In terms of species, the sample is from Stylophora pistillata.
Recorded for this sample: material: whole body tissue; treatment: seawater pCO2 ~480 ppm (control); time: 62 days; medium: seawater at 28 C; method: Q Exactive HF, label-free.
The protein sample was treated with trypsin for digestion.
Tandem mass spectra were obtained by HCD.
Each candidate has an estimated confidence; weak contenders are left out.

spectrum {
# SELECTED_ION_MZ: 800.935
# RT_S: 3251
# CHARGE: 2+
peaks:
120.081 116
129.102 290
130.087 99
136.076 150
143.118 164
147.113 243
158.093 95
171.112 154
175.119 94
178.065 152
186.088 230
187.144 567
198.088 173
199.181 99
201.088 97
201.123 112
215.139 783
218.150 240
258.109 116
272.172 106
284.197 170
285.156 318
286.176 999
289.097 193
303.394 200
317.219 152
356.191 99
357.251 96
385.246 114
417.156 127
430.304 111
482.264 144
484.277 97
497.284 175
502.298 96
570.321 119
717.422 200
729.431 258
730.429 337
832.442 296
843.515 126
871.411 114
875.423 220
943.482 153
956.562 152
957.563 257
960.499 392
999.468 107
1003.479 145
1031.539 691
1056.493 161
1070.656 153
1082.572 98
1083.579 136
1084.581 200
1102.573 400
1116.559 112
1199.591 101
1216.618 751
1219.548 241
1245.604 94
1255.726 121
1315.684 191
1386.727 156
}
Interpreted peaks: 147.11 y1 +K, 218.15 y2 +A, 317.22 y3 +V, 430.30 y4 +L, 717.42 y7 +SAE, 832.44 y8 +D, 960.50 y9 +Q, 1031.54 y10 +A, 1102.57 y11 +A, 1216.62 y12 +N, 1315.68 y13 +V, 1386.73 y14 +A, 215.14 b2 +TL, 286.18 b3 +A, 385.25 b4 +V, 570.32 b6 +NA, 129.10 y1-H2O, 130.09 y1-NH3, 201.12 y2-NH3, 943.48 y9-NH3, 1199.59 y12-NH3, 482.26 b5-NH3, 187.14 a2, 357.25 a4, 143.12 internal-AV-CO, 158.09 internal-NA-CO, 171.11 internal-AV, 186.09 internal-NA, 201.09 internal-AE, 284.20 internal-LAV, 285.16 internal-AVN, 356.19 internal-AVNA
Best candidate: TLAVNAAQDSAELVAK
P(correct): 99%
PTMs: none
Chemical formula: C68H117N19O25
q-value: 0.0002
Protein: T-complex protein 1 subunit alpha (TCP1, A0A2B4SGK7)
Species: Stylophora pistillata
Precursor neutral mass: 1599.855 Da
Residues whose order the peaks leave open: T1-L2, S10-E12